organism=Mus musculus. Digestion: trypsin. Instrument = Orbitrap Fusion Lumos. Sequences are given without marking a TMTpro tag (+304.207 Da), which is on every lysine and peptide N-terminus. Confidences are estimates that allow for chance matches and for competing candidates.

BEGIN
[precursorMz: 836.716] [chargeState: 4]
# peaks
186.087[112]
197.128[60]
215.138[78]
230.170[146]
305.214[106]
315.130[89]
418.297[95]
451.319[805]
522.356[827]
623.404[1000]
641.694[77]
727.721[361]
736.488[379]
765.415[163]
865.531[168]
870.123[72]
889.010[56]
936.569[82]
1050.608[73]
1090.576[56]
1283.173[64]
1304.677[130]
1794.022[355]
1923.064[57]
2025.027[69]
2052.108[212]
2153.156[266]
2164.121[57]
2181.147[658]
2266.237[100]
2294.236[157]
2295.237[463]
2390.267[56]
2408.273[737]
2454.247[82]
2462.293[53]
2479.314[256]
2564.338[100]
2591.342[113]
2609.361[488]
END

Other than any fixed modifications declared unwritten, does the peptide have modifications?
None.

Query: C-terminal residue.
It is lysine (K).

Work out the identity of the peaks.
y1+ 451.32, y2+ 522.36, y3+ 623.40, y4+ 736.49, y5+ 865.53, y6+ 936.57, y7+ 1050.61, b1+ 418.30, b10+ 1794.02, b11+ 1923.06, b11+++ 641.69, b12+ 2052.11, b13+ 2181.15, b13+++ 727.72, b14+ 2294.24, b14+++ 765.42, b15+ 2408.27, b16+ 2479.31, b17++ 1304.68, b17+++ 870.12, b10-NH3++ 889.01, b13-NH3+ 2164.12, b15-H2O+ 2390.27, b16-NH3+ 2462.29, b17-NH3+ 2591.34, a13+ 2153.16, a14+ 2266.24, int NA 186.09, int LT-H2O 197.13, int LT 215.14, int NAE 315.13, tag ion 305.21

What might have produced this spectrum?
1) IKELTERAEDEEEINAELTAK (prob. 99%)